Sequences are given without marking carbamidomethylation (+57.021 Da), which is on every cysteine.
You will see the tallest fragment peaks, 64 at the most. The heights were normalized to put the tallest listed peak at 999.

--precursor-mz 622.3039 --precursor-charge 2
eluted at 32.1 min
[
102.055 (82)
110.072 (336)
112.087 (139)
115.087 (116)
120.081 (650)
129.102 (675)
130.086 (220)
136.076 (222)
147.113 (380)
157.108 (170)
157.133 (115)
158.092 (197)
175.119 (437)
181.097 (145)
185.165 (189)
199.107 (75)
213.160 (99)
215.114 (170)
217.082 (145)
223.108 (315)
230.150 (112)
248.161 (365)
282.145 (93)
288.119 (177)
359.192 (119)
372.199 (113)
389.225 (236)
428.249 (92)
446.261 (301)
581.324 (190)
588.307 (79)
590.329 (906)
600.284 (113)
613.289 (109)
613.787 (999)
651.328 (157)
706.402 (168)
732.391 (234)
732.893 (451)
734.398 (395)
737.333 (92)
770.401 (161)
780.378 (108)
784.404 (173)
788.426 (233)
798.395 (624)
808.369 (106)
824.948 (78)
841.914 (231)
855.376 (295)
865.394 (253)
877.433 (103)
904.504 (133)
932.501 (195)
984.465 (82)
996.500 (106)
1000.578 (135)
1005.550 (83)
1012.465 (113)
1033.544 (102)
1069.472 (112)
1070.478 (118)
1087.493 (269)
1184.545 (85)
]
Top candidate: RGGTW[+31.9898]FAGFGR
Est. probability: 0.90
Chemical formula: C56H78N18O15 | Calculated monoisotopic mass: 1242.5894 Da | Error: +3.1 ppm | Bond coverage: 7 of 10 | Neutral mass: 1242.593 Da | Stretches of unproven order: G2-T4, W5-F6
Peak identities:
* 175.119 = y1
* 1087.493 = y10
* 372.199 = b4
* 737.333 = b6
* 808.369 = b7
* 865.394 = b8
* 1012.465 = b9
* 1069.472 = b10
* 157.108 = y1-H2O
* 158.092 = y1-NH3
* 215.114 = y2-NH3
* 855.376 = y7-NH3
* 1070.478 = y10-NH3
* 780.378 = a7
* 984.465 = a9
* 613.289 = p-H2O^2+
* 613.787 = p-NH3^2+
* 112.087 = Imm-R-NH3
* 120.081 = Imm-F

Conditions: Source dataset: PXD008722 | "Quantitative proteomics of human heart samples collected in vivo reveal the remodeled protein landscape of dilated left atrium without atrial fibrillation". The analysed material came from Homo sapiens. Recorded for this sample: material: right atrium biopsy; clinical group: mitral valve regurgitation; fraction: 7. Protease: trypsin. The peptide ions were fragmented by HCD; the mass spectrometer was Q Exactive.